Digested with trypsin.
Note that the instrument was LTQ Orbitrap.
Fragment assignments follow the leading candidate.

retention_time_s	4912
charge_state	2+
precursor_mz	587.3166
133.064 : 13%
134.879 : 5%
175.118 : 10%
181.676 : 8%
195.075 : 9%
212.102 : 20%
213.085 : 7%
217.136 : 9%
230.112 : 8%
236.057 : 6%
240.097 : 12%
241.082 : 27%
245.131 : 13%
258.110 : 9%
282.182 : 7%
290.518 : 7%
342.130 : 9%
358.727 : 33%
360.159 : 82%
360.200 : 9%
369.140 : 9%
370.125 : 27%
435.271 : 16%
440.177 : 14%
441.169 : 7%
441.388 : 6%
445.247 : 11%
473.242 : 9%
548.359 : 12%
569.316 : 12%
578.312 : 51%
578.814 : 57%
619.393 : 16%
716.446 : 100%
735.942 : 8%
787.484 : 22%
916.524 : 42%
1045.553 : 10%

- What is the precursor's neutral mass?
  1172.619 Da, which is the difference m/z − 1.00728 multiplied by 2.

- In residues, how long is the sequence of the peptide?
  The peptide is 10 residues long.

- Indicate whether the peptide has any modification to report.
  None to report.

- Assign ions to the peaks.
  175.118	y1 +R
435.271	y3 +FL
548.359	y4 +L
619.393	y5 +A
716.446	y6 +P
358.727	y6^2
787.484	y7 +A
916.524	y8 +E
258.110	b2 +QE
240.097	b2-H2O
241.082	b2-NH3
369.140	b3-H2O
370.125	b3-NH3
440.177	b4-H2O
230.112	a2
578.312	prec-H2O^2
282.182	int. PAL
578.814	prec-H2O^2 isotope

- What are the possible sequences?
  QEEAPALFLR
Estimated confidence: 99%
Alternatives: n/a

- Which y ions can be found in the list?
  y1, y3, y4, y5, y6, y7 and y8.

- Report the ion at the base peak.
  m/z 716.446, ion y6, the last 6 residues (PALFLR), charge 1+.

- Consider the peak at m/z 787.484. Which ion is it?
  You are looking at y7 at m/z 787.484, which corresponds to the last 7 residues (APALFLR), charge 1+.

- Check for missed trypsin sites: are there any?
  None.